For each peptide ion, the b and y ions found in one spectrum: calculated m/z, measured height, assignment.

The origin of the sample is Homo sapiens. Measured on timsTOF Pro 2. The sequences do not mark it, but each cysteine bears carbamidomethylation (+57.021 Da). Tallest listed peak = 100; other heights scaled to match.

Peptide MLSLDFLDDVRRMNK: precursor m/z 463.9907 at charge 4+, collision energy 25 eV
402.237[53] (y6²⁺)
517.264[58] (y8²⁺)
573.806[75] (y9²⁺)
647.340[74] (y10²⁺)
704.854[100] (y11²⁺)
761.396[5] (y12²⁺)
803.467[50] (y6)
804.912[79] (y13²⁺)

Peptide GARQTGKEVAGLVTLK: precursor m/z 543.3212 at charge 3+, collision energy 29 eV
260.197[40] (y2)
350.198[41] (b7²⁺)
351.231[18] (y7²⁺)
361.245[30] (y3)
413.226[11] (b4)
414.720[58] (b8²⁺)
460.313[25] (y4)
464.254[33] (b9²⁺)
514.273[22] (b5)
528.283[40] (b11²⁺)
529.334[33] (y10²⁺)
571.295[27] (b6)
584.825[31] (b12²⁺)
608.369[46] (y12²⁺)
630.419[74] (y6)
634.359[41] (b13²⁺)
699.390[33] (b7)
701.456[100] (y7)
741.425[21] (b15²⁺)
800.524[16] (y8)
828.432[13] (b8)
929.567[25] (y9)
1055.559[30] (b11)

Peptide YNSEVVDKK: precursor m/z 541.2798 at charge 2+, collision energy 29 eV
390.235[100] (y3)
588.372[69] (y5)
717.414[80] (y6)
804.446[74] (y7)
807.352[99] (b7)
918.489[46] (y8)

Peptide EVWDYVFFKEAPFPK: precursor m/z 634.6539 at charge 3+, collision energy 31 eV
244.166[43] (y2)
391.234[44] (y3)
408.734[41] (y7²⁺)
482.269[7] (y8²⁺)
488.287[52] (y4)
555.803[98] (y9²⁺)
605.337[49] (y10²⁺)
686.869[100] (y11²⁺)
688.366[76] (y6)
707.838[96] (b11²⁺)
744.382[45] (y12²⁺)
756.364[53] (b12²⁺)
816.461[32] (y7)
837.422[52] (y13²⁺)
886.956[73] (y14²⁺)
963.530[52] (y8)
1110.598[34] (y9)
1487.757[48] (y12)

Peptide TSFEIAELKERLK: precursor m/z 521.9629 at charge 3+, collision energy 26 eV
273.174[17] (y4²⁺)
337.221[31] (y5²⁺)
393.763[10] (y6²⁺)
416.298[25] (y3)
458.285[5] (y7²⁺)
465.198[6] (b4)
493.803[33] (y8²⁺)
545.341[19] (y4)
550.345[52] (y9²⁺)
614.867[51] (y10²⁺)
673.436[21] (y5)
688.401[100] (y11²⁺)
731.917[59] (y12²⁺)
778.362[14] (b7)
786.520[15] (y6)
915.562[19] (y7)
986.599[18] (y8)
1099.683[5] (y9)